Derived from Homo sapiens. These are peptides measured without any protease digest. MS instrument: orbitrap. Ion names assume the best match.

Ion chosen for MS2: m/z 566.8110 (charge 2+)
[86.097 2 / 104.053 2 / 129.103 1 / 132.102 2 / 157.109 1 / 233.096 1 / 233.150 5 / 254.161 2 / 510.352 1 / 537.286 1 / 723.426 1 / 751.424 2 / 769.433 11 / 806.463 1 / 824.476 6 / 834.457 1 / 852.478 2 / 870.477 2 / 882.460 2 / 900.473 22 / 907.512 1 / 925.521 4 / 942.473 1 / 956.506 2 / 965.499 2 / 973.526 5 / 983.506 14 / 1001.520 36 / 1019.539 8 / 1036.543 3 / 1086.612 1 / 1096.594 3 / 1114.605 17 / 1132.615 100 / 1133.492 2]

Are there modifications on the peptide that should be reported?
No, nothing to report.

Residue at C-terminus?
It is leucine or isoleucine (L/I).

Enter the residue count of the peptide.
A total of 10 residues.

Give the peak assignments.
immonium L/I = 86.10; immonium M = 104.05; y1 = 132.10; y2 = 233.15; b2 = 254.16; b4 = 510.35; b7-H2O = 751.42; b7 = 769.43; b8-H2O = 882.46; b8 = 900.47; a9 = 973.53; b9-H2O = 983.51; b9 = 1001.52; precursor = 1132.62

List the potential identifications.
RPKKSGDMTL
Match probability: 99%